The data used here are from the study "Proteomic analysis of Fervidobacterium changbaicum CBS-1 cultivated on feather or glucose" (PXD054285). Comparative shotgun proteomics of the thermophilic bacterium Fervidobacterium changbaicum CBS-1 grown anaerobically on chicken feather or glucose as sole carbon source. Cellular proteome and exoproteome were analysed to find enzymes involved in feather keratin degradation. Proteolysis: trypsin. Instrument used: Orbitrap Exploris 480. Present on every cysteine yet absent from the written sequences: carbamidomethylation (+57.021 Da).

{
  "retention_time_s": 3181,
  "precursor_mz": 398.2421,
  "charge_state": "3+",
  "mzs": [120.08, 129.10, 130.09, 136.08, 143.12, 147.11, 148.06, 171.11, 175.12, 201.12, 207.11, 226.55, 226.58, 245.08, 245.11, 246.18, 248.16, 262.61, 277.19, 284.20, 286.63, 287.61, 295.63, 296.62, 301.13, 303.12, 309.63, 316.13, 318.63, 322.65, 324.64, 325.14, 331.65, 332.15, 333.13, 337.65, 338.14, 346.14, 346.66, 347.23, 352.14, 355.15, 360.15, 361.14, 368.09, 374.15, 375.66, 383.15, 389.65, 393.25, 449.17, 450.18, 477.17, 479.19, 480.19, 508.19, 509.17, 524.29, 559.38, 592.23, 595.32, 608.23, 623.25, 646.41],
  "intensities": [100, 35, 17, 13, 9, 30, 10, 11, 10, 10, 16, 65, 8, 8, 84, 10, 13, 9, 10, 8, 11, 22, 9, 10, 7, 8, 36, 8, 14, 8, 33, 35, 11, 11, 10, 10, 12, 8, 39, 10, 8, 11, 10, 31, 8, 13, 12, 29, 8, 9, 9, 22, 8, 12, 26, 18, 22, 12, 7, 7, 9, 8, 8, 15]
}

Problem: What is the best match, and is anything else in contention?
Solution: KKLDLAMFVK
Confidence: secure, 99%
Alternatives: none found

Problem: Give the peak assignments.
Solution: imm F (120.08) | b2++ (129.10) | y1-NH3+ (130.09) | y1+ (147.11) | y2+ (246.18) | y3+ (393.25) | y4+ (524.29) | y5+ (595.32)

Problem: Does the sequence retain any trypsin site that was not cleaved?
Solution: The chain stayed uncut after K1 and K2, which makes 2.

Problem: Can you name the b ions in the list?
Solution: b2.

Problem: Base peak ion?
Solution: The peak at m/z 120.08 is imm F: the immonium ion of phenylalanine.